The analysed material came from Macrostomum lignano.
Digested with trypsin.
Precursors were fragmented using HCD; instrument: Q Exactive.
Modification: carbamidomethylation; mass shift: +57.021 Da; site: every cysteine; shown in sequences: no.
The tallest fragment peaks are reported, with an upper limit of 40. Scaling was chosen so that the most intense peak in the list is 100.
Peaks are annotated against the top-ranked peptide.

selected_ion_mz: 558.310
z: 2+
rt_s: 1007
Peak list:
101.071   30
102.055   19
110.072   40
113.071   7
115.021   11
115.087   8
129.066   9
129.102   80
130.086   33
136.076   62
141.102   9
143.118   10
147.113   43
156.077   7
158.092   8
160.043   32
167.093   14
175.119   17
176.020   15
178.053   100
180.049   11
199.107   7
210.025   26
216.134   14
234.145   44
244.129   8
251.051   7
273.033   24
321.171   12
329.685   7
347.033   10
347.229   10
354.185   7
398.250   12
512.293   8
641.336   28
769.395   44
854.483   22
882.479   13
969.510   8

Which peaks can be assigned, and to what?
y1-H2O (129.102), y2 (234.145), b6 (769.395), y1 (147.113), y1-NH3 (130.086), immonium Q (101.071), b5 (641.336), a7 (854.483), immonium E (102.055), y2-H2O (216.134), b7 (882.479), b5²⁺ (321.171), b3 (398.250), y3 (347.229), b4 (512.293), b8 (969.510)

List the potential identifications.
1. RLQNEQLSK (99%)

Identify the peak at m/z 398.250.
Identity of m/z 398.250: b3 - the first 3 residues (RLQ), charge 1+.

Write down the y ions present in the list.
y1, y2 and y3.

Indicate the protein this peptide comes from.
ATP synthase F1 subunit epsilon (BOX15_Mlig021519g1, A0A267GME3), residues 162 to 170; it is shared, with other genes numbering 4.

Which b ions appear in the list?
b3, b4, b5, b6, b7 and b8.